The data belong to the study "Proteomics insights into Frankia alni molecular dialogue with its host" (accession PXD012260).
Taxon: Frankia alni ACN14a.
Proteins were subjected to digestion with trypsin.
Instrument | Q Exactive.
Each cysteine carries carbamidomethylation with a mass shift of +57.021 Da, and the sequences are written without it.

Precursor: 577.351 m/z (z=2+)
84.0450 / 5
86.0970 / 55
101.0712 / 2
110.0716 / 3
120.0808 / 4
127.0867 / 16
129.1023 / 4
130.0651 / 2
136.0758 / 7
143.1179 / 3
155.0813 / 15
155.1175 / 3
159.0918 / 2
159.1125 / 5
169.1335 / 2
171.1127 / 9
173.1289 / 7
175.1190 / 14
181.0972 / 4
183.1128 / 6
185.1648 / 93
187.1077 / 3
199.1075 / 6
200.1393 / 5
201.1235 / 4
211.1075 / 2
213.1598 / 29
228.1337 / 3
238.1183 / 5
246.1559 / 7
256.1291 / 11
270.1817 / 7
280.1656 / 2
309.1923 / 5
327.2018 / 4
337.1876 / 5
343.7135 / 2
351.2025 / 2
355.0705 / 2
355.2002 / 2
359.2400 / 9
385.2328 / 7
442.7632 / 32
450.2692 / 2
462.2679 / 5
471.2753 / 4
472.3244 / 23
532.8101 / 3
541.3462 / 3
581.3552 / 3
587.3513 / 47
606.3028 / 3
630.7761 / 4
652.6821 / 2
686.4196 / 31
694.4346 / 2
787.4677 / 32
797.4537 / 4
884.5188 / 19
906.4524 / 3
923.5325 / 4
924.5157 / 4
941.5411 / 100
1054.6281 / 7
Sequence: VLGPTVDLLAR
Chance of being right: 0.99
Modifications: none
Formula: C52H92N14O15
Monoisotopic mass: 1152.6867 Da
Share of listed intensity explained: 86%
Cleavages seen: 10 of 10
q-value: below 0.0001
Protein's organism: Frankia alni
Order not fixed by the main ion series: none
Assignments:
175.1190,y(1) +R
246.1559,y(2) +A
359.2400,y(3) +L
472.3244,y(4) +L
587.3513,y(5) +D
686.4196,y(6) +V
343.7135,y(6)^2
787.4677,y(7) +T
884.5188,y(8) +P
442.7632,y(8)^2
941.5411,y(9) +G
471.2753,y(9)^2
1054.6281,y(10) +L
213.1598,b(2) +VL
270.1817,b(3) +G
385.2328,y(7)-18^2
923.5325,y(9)-18
924.5157,y(9)-17
462.2679,y(9)-18^2
450.2692,b(5)-18
185.1648,a(2)
127.0867,int(GP-28)
143.1179,int(LG-28)
155.0813,int(GP)
171.1127,int(LG)
173.1289,int(TV-28)
181.0972,int(PT-18)
183.1128,int(TV-18)
199.1075,int(PT)
201.1235,int(TV)
238.1183,int(GPT-18)
256.1291,int(GPT)
355.2002,int(GPTV)
86.0970,Imm-L/I